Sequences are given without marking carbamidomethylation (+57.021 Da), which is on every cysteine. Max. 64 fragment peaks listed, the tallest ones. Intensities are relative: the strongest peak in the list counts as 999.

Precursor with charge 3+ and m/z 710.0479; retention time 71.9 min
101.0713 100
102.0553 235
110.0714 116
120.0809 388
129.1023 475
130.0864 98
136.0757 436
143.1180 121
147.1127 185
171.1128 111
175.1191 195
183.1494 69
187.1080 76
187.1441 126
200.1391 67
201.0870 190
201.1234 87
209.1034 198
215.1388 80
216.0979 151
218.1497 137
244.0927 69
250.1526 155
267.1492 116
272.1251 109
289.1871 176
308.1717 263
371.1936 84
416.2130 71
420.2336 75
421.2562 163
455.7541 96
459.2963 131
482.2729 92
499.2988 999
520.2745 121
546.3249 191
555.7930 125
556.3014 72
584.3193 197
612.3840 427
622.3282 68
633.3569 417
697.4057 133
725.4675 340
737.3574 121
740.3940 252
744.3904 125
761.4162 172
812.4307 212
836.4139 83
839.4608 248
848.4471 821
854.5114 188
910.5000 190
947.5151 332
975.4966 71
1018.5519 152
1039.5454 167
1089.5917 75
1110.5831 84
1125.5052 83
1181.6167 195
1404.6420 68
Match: KSQGPLEVAEAAVSQSSGLAAK (prob. 0.99)
Calculated monoisotopic mass: 2127.1172 Da
Error: +2.2 ppm
Matched intensity: 54%
Source protein: Core histone macro-H2A.2 (MACROH2A2, Q9P0M6)
Position in protein: 250-271
Organism: Homo sapiens
Measured neutral mass: 2127.122 Da
Stretches of unproven order: K1-E7, G18-L19
Interpreted peaks: 848.4471 -> y9, 129.1023 -> y1-H2O, 633.3569 -> y7, 947.5151 -> y10, 740.3940 -> b7, 839.4608 -> b8, 102.0553 -> Imm-E, 1181.6167 -> b12, 546.3249 -> y6, 910.5000 -> b9, 201.0870 -> internal-AE, 147.1127 -> y1, 289.1871 -> y3, 761.4162 -> y8, 1039.5454 -> b10, 1018.5519 -> y11, 216.0979 -> internal-SQ, 218.1497 -> y2, 459.2963 -> y5, 744.3904 -> y8-NH3, 555.7930 -> b11²⁺, 143.1180 -> internal-VA-CO, 520.2745 -> b10²⁺, 171.1128 -> internal-VA, 272.1251 -> internal-AEA, 101.0713 -> Imm-Q, 130.0864 -> y1-NH3, 455.7541 -> b9²⁺, 201.1234 -> y2-NH3, 1110.5831 -> b11, 371.1936 -> internal-VAEA, 187.1080 -> internal-VS, 1089.5917 -> y12, 420.2336 -> b8²⁺, 416.2130 -> y9-NH3²⁺, 200.1391 -> y2-H2O

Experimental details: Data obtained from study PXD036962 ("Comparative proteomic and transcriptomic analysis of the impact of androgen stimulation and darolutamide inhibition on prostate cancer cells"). Sample source (organism): Homo sapiens. Sample details: strain: VCaP; material: prostate cancer cell line. Cleaved with trypsin. MS instrument: Q Exactive Plus | fragmentation: HCD.